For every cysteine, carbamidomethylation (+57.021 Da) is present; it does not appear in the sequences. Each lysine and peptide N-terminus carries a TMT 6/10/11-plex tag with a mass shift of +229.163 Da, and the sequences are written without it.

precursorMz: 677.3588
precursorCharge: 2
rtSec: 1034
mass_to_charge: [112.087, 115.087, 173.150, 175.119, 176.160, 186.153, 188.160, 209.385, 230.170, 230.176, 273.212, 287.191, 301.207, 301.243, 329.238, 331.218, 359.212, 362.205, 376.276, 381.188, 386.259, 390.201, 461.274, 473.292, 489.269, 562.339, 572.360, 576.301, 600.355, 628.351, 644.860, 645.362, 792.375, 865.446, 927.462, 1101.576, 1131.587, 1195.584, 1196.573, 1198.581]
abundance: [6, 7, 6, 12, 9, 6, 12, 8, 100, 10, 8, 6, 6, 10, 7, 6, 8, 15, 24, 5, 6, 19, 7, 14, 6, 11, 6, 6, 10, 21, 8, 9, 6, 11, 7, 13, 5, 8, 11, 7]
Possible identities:
1) CVSSEGEK 0.99
Modified residues: only the fixed ones; Precursor error: +1.4 ppm; Matched intensity: 45%; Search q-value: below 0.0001; Protein match: E3 ubiquitin-protein ligase listerin (LTN1, O94822); Order taken from the database: S4-E5, G6-E7
Labelled peaks: 376.276 y_1; 562.339 y_3; 865.446 y_6; 390.201 b_1; 489.269 b_2; 576.301 b_3; 792.375 b_5; 362.205 a_1; 461.274 a_2; 230.170 whole tag

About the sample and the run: Organism(s): Homo sapiens. Recorded for this sample: run type: fraction series; material: cells; fraction: 2. Digestion of the proteins employed trypsin. Mass spectrometer Q Exactive HF, fragmentation HCD.